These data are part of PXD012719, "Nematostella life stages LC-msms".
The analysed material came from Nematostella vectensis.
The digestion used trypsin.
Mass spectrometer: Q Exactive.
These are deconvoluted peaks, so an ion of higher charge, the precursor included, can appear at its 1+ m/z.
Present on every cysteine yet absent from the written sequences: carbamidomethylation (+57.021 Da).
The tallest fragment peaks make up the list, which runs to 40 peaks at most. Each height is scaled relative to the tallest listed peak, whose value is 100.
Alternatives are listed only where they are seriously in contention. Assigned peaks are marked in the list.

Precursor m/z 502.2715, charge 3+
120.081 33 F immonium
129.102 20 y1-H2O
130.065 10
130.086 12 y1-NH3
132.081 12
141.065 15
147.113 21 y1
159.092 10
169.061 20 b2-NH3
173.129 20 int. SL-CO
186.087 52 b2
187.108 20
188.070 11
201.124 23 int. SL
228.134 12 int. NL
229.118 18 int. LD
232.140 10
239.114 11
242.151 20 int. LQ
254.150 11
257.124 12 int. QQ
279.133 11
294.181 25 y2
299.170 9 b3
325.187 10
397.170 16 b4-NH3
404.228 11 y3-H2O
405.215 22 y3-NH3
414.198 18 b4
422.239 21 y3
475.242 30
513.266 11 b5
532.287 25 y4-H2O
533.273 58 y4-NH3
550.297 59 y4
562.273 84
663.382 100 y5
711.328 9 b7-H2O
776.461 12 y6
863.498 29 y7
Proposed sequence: ANLDVESLLQQFK
P(correct): 99%
Mods: none
Formula: C67H109N17O22
Mass error: -0.4 ppm
Cleavages seen: 11 of 12
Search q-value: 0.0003
Protein: legumain (NEMVEDRAFT_v1g233595, A7STU6)
Residues: 256-268
Species: Nematostella vectensis
Order not fixed by the main ion series: A1-N2